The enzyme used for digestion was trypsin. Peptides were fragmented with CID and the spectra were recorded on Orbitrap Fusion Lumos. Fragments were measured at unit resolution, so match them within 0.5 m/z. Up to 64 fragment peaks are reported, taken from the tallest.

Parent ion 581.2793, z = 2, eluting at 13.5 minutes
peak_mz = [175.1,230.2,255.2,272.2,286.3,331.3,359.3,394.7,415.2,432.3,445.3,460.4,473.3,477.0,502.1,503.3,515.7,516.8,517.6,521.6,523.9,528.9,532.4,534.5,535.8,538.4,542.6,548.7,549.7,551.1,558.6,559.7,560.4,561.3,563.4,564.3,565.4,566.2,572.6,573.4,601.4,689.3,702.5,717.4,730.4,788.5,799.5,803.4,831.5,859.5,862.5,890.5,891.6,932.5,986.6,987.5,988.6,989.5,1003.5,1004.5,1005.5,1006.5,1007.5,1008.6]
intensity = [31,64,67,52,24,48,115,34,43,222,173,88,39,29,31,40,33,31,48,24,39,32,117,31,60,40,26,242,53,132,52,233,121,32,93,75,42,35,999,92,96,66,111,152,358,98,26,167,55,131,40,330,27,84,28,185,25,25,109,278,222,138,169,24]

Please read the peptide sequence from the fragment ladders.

The uncharged mass of the precursor at m/z 581.2793 (2+) is 1160.544 Da.

The y series is read from the C-terminus and starts from water plus a proton (19.018):
y1 175.1: +156.1 = R
y2 272.2: +97.1 = P
y3 432.3: +160.1 = C(+57.02)
y5 689.3: +257.0 = a mass that would fit A + W, or C(+57.02) + P, or E + Q, or R + T
y6 803.4: +114.1 = N
From the final y ion to the whole peptide (MH+): 358.2 = E with the terminal +229.16

b fragments, read from the N-terminus, starting with one proton (1.007):
b1 359.3: +358.3 = E with the terminal +229.16
b2 473.3: +114.0 = N
b3 601.4: +128.1 = Q
b4 730.4: +129.0 = E
b5 890.5: +160.1 = C(+57.02)
b6 987.5: +97.0 = P
From the final b ion to the whole peptide (MH+ minus water): 156.0 = R

Peptide: (+229.16)-ENQEC(+57.02)PR | calculated mass: 1160.545 Da.

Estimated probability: 99%
Peaks accounted for: 175.1 -> y(1)+; 272.2 -> y(2)+; 432.3 -> y(3)+; 689.3 -> y(5)+; 803.4 -> y(6)+; 359.3 -> b(1)+; 473.3 -> b(2)+; 601.4 -> b(3)+; 730.4 -> b(4)+; 890.5 -> b(5)+; 987.5 -> b(6)+; 255.2 -> y(2)-NH3+; 415.2 -> y(3)-NH3+; 331.3 -> a(1)+; 445.3 -> a(2)+; 573.4 -> a(3)+; 702.5 -> a(4)+; 862.5 -> a(5)+; 572.6 -> parent-H2O++; 891.6 -> b(5)+ isotope; 988.6 -> b(6)+ isotope